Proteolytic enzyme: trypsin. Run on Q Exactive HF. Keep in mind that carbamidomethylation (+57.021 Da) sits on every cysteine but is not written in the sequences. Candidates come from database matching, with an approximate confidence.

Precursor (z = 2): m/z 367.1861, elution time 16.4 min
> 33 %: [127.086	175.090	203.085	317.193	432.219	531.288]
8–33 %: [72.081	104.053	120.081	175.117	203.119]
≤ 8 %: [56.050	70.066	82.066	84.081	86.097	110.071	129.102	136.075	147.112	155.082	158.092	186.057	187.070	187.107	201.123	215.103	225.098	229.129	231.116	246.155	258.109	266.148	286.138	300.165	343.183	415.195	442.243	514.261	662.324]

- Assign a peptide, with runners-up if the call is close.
  - AMVDAAR 99%

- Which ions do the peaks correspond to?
  72.081 [immonium V], 104.053 [immonium M], 158.092 [y1-17], 175.090 [a2], 175.117 [y1], 187.070 [internal DA], 187.107 [internal VD-28], 203.085 [b2], 203.119 [internal MV-28], 215.103 [internal VD], 229.129 [y2-17], 231.116 [internal MV], 246.155 [y2], 258.109 [internal DAA], 266.148 [y5^2+], 286.138 [internal VDA], 300.165 [y3-17], 317.193 [y3], 415.195 [y4-17], 432.219 [y4], 514.261 [y5-17], 531.288 [y5], 662.324 [y6]

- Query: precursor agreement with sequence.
  The deviation from the calculated m/z of 367.1867 is -1.7 ppm.

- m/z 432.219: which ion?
  m/z 432.219 represents y4, namely the last 4 residues (DAAR), charge 1+.

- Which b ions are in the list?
  b2.